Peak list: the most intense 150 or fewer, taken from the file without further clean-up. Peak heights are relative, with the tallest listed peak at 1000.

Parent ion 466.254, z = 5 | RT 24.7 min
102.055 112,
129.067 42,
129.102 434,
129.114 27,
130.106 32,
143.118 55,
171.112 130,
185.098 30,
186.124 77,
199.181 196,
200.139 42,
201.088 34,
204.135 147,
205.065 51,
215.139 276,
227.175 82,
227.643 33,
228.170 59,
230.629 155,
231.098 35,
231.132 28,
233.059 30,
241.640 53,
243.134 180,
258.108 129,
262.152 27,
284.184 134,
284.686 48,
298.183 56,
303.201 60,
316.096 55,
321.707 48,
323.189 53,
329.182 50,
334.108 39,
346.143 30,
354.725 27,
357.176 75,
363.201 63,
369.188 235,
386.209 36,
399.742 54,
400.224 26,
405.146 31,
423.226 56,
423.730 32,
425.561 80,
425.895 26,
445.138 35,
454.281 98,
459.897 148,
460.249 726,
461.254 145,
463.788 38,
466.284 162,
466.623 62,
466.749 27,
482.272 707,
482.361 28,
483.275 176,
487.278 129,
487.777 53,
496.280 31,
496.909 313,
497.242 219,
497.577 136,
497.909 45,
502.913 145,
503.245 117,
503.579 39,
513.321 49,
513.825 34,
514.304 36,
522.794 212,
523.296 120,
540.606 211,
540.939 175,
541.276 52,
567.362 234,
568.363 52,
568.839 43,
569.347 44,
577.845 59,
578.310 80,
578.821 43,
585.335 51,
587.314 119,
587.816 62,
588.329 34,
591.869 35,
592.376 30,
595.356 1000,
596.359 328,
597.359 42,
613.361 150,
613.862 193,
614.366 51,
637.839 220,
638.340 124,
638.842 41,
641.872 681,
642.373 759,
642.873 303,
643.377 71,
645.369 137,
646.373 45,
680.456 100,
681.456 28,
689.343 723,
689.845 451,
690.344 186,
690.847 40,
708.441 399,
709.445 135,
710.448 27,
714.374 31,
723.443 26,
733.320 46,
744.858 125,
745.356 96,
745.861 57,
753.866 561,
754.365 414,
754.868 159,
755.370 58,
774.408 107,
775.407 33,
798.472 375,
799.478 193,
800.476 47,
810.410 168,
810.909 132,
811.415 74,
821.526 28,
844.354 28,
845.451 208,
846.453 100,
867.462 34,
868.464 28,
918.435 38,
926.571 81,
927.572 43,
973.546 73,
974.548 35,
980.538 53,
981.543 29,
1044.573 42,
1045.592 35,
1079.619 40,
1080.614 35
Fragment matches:
* 102.055 = immonium E
* 129.114 = immonium R
* 185.098 = b3^2
* 186.124 = internal-GK
* 199.181 = internal-II-CO
* 200.139 = internal-AK
* 201.088 = internal-EA
* 205.065 = internal-CT
* 215.139 = internal-LE-CO
* 227.175 = internal-II
* 230.629 = y4^2
* 231.098 = internal-TE
* 231.132 = y4^2 13C
* 233.059 = internal-EC
* 241.640 = b4^2
* 243.134 = internal-LE
* 258.108 = internal-AEG
* 262.152 = y2
* 298.183 = b5^2
* 316.096 = internal-ECT-H2O
* 323.189 = y6^2
* 329.182 = internal-EAK
* 334.108 = internal-ECT
* 346.143 = internal-LEC
* 354.725 = b6^2
* 363.201 = y3
* 369.188 = b3
* 405.146 = internal-CTEA
* 423.226 = y8^2
* 423.730 = y8^2 13C
* 425.561 = y12^3
* 425.895 = y12^3 13C
* 454.281 = a4
* 459.897 = y13^3
* 460.249 = y4
* 461.254 = y4 13C
* 482.272 = b4
* 483.275 = b4 13C
* 487.278 = y9^2
* 487.777 = y9^2 13C
* 502.913 = y14^3
* 503.245 = y14^3 13C
* 503.579 = y14^3 13C2
* 522.794 = y10^2
* 523.296 = y10^2 13C
* 540.606 = y15^3
* 540.939 = y15^3 13C
* 541.276 = y15^3 13C2
* 567.362 = a5
* 568.363 = a5 13C
* 578.310 = y16^3
* 587.314 = y11^2
* 587.816 = y11^2 13C
* 595.356 = b5
* 596.359 = b5 13C
* 597.359 = b5 13C2
* 637.839 = y12^2
* 638.340 = y12^2 13C
* 638.842 = y12^2 13C2
* 645.369 = y6
* 646.373 = y6 13C
* 689.343 = y13^2
* 689.845 = y13^2 13C
* 690.344 = y13^2 13C2
* 690.847 = y13^2 13C3
* 708.441 = b6
* 709.445 = b6 13C
* 710.448 = b6 13C2
* 744.858 = y14-H2O^2
* 745.356 = y14-H2O^2 13C
* 745.861 = y14-H2O^2 13C2
* 753.866 = y14^2
* 754.365 = y14^2 13C
* 754.868 = y14^2 13C2
* 755.370 = y14^2 13C3
* 774.408 = y7
* 775.407 = y7 13C
* 810.410 = y15^2
* 810.909 = y15^2 13C
* 811.415 = y15^2 13C2
* 821.526 = b7
* 845.451 = y8
* 846.453 = y8 13C
* 973.546 = y9
* 974.548 = y9 13C
* 1044.573 = y10
Top candidate: PRDIIILECTEAKAEGKPTSR
Estimated confidence: 0.99
Alternative assignments: none
Modified residues: none
Monoisotopic mass: 2326.2315 Da
Matched intensity: 66%
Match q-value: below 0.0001
From protein: Large ribosomal subunit protein bL33 (rpmG, B2ULP6)
Protein positions: 2-22
Residues the ladder does not order: P1-D3, G16-K17, S20-R21
Apparently also in the isolation window: IGAEVKPGDILVGK [z=3] - b2 171.112, y2 204.135, y3 303.201, y8 798.472, b9 867.462, y9 926.571, b10 980.538

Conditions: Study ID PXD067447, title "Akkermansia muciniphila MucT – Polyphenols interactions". The sample derives from Akkermansia muciniphila ATCC BAA-835. Enzyme: trypsin. Measured on Orbitrap Exploris 480 (HCD).